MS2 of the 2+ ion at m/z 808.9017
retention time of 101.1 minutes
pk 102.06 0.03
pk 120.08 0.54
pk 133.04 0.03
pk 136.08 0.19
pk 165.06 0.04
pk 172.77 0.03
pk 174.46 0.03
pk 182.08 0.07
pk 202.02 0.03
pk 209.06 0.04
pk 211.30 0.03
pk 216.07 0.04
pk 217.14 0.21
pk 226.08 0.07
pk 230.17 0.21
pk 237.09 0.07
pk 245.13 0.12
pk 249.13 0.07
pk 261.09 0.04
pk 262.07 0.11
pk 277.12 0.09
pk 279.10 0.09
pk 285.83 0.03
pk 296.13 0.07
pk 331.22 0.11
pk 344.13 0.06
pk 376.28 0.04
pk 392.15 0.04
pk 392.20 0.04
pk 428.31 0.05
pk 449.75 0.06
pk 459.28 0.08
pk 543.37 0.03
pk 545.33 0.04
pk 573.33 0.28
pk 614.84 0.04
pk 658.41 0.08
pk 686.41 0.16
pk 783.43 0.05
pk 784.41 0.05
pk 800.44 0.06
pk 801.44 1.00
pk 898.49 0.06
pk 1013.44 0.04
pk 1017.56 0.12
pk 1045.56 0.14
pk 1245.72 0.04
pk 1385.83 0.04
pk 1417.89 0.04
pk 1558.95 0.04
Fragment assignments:
- imm. E, 102.06
- imm. F, 120.08
- imm. Y, 136.08
- y1, 182.08
- int. PF-CO, 217.14
- cleaved tag, 230.17
- int. PF, 245.13
- int. FE-CO, 249.13
- int. FE, 277.12
- y2-NH3, 279.10
- y2, 296.13
- b1, 331.22
- int. PFF, 392.20
- b2, 459.28
- a3, 545.33
- b3, 573.33
- a4, 658.41
- b4, 686.41
- b5-H2O, 783.43
- b5-NH3, 784.41
- b5, 801.44
- b6, 898.49
- a7, 1017.56
- b7, 1045.56
Proposed sequence: (+229.16)-TQNLDPFFENY
Posterior probability: 99%
Mods: a TMT 6/10/11-plex tag on the N-terminus
Formula: C72[13C]4H106N15[15N]O23
Calculated mass: 1615.7721 Da
Precursor error: +10.3 ppm
Share of listed intensity explained: 77%
Cleavages seen: 9 of 10
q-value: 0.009
Specificity: one end was not made by the enzyme

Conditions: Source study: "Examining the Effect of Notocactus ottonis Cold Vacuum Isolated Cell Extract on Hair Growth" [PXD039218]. Recorded for this sample: organism: Mus musculus; material: skin; treatment: vehicle (propylene glycol, ethanol, water); time: 1 week; fraction: 4. Proteins were digested with trypsin. Data were collected with HCD fragmentation on Q Exactive.